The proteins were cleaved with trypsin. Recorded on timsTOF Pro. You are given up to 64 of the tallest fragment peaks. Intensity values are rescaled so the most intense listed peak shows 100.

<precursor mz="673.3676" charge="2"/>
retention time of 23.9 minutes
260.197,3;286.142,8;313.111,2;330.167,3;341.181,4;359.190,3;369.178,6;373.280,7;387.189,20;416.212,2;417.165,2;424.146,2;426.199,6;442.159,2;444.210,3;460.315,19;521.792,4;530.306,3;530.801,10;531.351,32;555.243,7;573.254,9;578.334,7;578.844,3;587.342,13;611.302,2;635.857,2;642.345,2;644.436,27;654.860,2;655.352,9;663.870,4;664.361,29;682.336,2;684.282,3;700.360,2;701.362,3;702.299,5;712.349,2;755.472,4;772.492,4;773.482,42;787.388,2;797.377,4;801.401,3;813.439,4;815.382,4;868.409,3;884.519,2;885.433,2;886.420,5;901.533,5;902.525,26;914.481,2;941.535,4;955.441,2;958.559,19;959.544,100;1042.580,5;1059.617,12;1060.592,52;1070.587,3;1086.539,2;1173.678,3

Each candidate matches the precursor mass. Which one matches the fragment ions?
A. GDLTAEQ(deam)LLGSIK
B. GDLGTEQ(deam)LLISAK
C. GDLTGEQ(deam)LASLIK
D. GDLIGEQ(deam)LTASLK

C
Matched b and y ion counts: 9 for A, 13 for B, 20 for C and 7 for D.

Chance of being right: 99%
Assigned peaks: 260.197 (y2+), 286.142 (b3+), 330.167 (internal-DLT), 369.178 (b4-H2O+), 373.280 (y3+), 387.189 (b4+), 417.165 (internal-TGEQ(deam)), 426.199 (b5-H2O+), 444.210 (b5+), 460.315 (y4+), 521.792 (y10-H2O++), 530.801 (y10++), 531.351 (y5+), 555.243 (b6-H2O+), 573.254 (b6+), 578.334 (y11-H2O++), 587.342 (y11++), 635.857 (y12-H2O++), 644.436 (y6+), 664.361 (prec-H2O++), 684.282 (b7-H2O+), 702.299 (b7+), 755.472 (y7-H2O+), 773.482 (y7+), 787.388 (a8+), 797.377 (b8-H2O+), 815.382 (b8+), 868.409 (b9-H2O+), 884.519 (y8-H2O+), 886.420 (b9+), 902.525 (y8+), 941.535 (y9-H2O+), 955.441 (b10-H2O+), 959.544 (y9+), 1042.580 (y10-H2O+), 1060.592 (y10+), 1086.539 (b11+), 1173.678 (y11+)